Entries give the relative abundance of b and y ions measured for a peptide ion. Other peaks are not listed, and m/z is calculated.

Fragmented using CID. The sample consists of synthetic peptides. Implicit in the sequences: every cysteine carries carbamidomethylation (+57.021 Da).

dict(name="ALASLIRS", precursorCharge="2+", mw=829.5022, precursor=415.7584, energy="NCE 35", mzs=np.array([185.128, 256.166, 262.151, 323.698, 343.198, 363.237, 375.235, 380.240, 456.282, 488.319, 569.366, 575.351, 646.388, 725.467]), intensities=np.array([440, 160, 140, 80, 120, 649, 470, 20, 260, 160, 100, 360, 999, 120]), ann=["b2", "b3", "y2", "y6^2", "b4", "b7^2", "y3", "y7^2", "b5", "y4", "b6", "y5", "y6", "b7"])

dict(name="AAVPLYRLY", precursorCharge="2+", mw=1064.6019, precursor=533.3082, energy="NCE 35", mzs=np.array([182.081, 242.150, 295.165, 412.737, 442.771, 451.266, 452.287, 462.271, 614.330, 615.350, 727.414, 771.451, 824.466, 884.535, 923.535]), intensities=np.array([10, 170, 20, 999, 20, 20, 20, 240, 40, 30, 20, 20, 789, 30, 10]), ann=["y1", "b3", "y2", "y6^2", "b8^2", "y3", "b5", "y7^2", "y4", "b6", "y5", "b7", "y6", "b8", "y7"])

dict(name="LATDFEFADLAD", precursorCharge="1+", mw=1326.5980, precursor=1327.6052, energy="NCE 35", mzs=np.array([548.271, 651.298, 677.314, 780.341, 824.383, 895.420, 927.409, 1010.447, 1123.531, 1143.484, 1194.568, 1214.521]), intensities=np.array([10, 20, 30, 20, 90, 120, 30, 400, 789, 20, 999, 20]), ann=["b5", "y6", "b6", "y7", "b7", "b8", "y8", "b9", "b10", "y10", "b11", "y11"])

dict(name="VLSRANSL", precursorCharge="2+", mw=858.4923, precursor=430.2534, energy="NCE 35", mzs=np.array([132.102, 213.160, 219.134, 300.192, 321.190, 333.177, 364.706, 380.719, 404.214, 456.293, 527.330, 560.315, 641.373, 647.347, 728.405, 760.431]), intensities=np.array([40, 330, 110, 20, 10, 30, 160, 50, 40, 40, 40, 40, 150, 999, 160, 70]), ann=["y1", "b2", "y2", "b3", "b6^2", "y3", "b7^2", "y7^2", "y4", "b4", "b5", "y5", "b6", "y6", "b7", "y7"])